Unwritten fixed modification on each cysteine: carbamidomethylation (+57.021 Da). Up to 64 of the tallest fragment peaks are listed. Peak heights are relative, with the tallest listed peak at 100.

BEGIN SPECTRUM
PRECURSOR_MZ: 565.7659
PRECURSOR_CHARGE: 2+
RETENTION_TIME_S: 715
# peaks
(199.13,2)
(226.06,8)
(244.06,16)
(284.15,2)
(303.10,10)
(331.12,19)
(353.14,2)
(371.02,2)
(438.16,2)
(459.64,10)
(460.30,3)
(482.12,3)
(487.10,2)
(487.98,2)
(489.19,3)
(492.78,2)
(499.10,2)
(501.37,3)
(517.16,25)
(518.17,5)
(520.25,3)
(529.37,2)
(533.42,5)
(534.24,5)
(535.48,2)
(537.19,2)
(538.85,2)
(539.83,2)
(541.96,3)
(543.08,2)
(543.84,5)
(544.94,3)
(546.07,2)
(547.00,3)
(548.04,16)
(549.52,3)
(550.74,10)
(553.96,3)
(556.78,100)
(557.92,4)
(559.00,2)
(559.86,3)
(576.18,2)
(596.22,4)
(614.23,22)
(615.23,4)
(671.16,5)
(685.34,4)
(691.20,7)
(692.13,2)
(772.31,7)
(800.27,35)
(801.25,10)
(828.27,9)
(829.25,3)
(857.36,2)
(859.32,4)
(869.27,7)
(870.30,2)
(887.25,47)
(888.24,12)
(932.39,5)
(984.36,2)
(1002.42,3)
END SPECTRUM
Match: (+42.01)-RCSAPGESPK
Est. probability: 90%
PTMs: acetylation on the N-terminus
Molecular formula: C45H75N15O17S
Precursor error: -1.2 ppm
Matched intensity: 65%
Bonds covered: 6 of 9
Fragment matches:
  199.13 b1
  226.06 y2-18
  244.06 y2
  331.12 y3 or a2
  460.30 y4
  489.19 a4
  517.16 b4 or y5
  556.78 parent-18^2+
  614.23 y6 or b5
  671.16 b6
  685.34 y7
  800.27 b7
  801.25 b7 M+1
  859.32 a8
  869.27 b8-18
  887.25 b8
  888.24 b8 M+1
  932.39 y9
  984.36 b9

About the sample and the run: Conditions of this sample: run type: standard; material: synthetic tryptic peptide pool. Run on Orbitrap Fusion ETD, fragmented with CID. Low-resolution MS/MS; allow 0.5 m/z on fragment masses. Origin: chemical peptide synthesis.